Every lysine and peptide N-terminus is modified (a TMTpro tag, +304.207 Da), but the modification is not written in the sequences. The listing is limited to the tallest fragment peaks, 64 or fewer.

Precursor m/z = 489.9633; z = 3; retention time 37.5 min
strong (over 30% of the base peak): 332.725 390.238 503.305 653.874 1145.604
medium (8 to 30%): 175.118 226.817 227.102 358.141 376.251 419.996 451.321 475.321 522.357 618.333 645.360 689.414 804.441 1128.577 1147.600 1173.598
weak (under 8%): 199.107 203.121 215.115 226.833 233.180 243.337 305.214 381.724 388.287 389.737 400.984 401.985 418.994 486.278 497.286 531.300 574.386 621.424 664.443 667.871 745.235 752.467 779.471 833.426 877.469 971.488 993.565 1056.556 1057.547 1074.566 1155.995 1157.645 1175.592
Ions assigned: 175.118 is y1 +R; 664.443 is y3 +GK; 332.725 is y3++; 779.471 is y4 +D; 390.238 is y4++; 993.565 is y6 +VD; 497.286 is y6++; 376.251 is b1 +A; 475.321 is b2 +V; 574.386 is b3 +V; 689.414 is b4 +D; 804.441 is b5 +D; 381.724 is y4-NH3++; 877.469 is y5-NH3; 305.214 is whole tag
Sequence: AVVDDGKR
Match confidence: confident, 99%
PTMs: only the fixed ones | Theoretical neutral mass: 1466.8702 Da | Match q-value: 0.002 | Neutral mass: 1466.868 Da | Specificity: one end was not made by the enzyme | Order not fixed by the main ion series: G6-K7

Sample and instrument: Enzyme: trypsin. Source instrument: Orbitrap Fusion Lumos.